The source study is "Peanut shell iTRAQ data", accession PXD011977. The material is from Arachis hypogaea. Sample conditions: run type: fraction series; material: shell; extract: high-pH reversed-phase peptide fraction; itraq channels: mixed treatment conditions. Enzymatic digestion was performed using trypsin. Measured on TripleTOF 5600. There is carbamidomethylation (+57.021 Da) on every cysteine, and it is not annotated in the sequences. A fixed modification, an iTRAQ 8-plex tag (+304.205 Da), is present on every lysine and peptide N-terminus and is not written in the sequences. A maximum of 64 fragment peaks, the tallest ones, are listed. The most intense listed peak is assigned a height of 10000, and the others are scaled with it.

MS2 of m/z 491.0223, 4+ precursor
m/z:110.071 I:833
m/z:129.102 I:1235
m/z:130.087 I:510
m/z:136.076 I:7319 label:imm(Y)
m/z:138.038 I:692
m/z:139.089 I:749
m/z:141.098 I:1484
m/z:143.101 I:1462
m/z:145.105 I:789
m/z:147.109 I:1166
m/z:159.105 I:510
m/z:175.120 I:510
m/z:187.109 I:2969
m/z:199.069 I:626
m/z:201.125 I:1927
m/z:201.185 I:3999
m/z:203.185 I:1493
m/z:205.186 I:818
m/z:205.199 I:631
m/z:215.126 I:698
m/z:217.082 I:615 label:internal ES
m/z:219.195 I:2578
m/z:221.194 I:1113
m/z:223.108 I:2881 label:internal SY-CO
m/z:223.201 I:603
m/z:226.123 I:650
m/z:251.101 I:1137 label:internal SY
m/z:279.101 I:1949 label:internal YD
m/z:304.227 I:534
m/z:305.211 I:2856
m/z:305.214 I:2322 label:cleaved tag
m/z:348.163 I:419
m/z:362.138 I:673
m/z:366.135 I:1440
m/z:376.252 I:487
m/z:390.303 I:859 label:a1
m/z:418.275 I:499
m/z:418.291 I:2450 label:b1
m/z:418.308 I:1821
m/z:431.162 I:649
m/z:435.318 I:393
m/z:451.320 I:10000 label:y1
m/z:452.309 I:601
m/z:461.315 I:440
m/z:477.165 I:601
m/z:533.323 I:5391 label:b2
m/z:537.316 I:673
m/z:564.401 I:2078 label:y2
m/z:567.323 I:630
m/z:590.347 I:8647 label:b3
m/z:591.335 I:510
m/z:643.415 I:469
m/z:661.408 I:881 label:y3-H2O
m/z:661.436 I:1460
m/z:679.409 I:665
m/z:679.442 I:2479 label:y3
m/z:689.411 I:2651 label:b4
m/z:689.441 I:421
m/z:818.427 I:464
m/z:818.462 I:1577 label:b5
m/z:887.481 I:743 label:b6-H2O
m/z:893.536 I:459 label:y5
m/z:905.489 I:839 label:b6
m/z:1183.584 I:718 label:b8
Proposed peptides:
1. LDGVESYDVDLK, 99%
Mods: only the fixed ones
Theoretical neutral mass: 1960.0614 Da
Source protein: Copper transport protein (Ahy_A09g042585, A0A444XRZ2)
Position in protein: 27-38
Protein's organism: Arachis hypogaea
Precursor neutral mass: 1960.060 Da
Residues whose order the peaks leave open: none